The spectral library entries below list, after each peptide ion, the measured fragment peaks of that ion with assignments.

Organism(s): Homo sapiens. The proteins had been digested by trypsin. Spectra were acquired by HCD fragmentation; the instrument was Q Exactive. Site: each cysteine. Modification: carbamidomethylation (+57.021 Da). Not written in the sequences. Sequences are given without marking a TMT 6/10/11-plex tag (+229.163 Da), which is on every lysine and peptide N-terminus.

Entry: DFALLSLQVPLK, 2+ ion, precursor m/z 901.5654
173.149 -> I=16
175.119 -> I=49
176.160 -> I=16
183.150 -> I=17
186.153 -> I=17
188.159 -> I=18
212.104 -> I=27
230.170 -> I=524 tag ion
248.180 -> I=20
273.213 -> I=57
315.259 -> I=76
329.182 -> I=20 internal SLQ
343.254 -> I=112
345.197 -> I=241 b1
376.276 -> I=371 y1
402.291 -> I=15
412.277 -> I=19
430.287 -> I=224
456.253 -> I=17
464.270 -> I=88 a2
489.360 -> I=57 y2
492.266 -> I=239 b2
499.346 -> I=20
515.376 -> I=18
535.308 -> I=84 a3
542.348 -> I=15
543.370 -> I=61
563.258 -> I=18
563.303 -> I=519 b3
568.403 -> I=17 y3-H2O
585.413 -> I=19
586.413 -> I=999 y3
648.393 -> I=105 a4
676.387 -> I=509 b4
685.483 -> I=137 y4
688.915 -> I=15
753.507 -> I=27
761.475 -> I=17 a5
789.470 -> I=296 b5
796.511 -> I=20 y5-NH3
813.540 -> I=20 y5
858.494 -> I=167 b6-H2O
876.503 -> I=219 b6
926.628 -> I=63 y6
971.578 -> I=121 b7-H2O
988.601 -> I=16
989.589 -> I=75 b7
1006.615 -> I=63
1013.655 -> I=88 y7
1047.554 -> I=16
1048.563 -> I=52
1089.655 -> I=19 a8
1117.646 -> I=265 b8
1126.745 -> I=20 y8
1216.705 -> I=63 b9
1239.826 -> I=27 y9
1241.679 -> I=19
1257.688 -> I=22
1258.697 -> I=203
1289.993 -> I=16
1371.790 -> I=20
1458.817 -> I=71
1644.966 -> I=61
1645.955 -> I=81
Match probability: 99%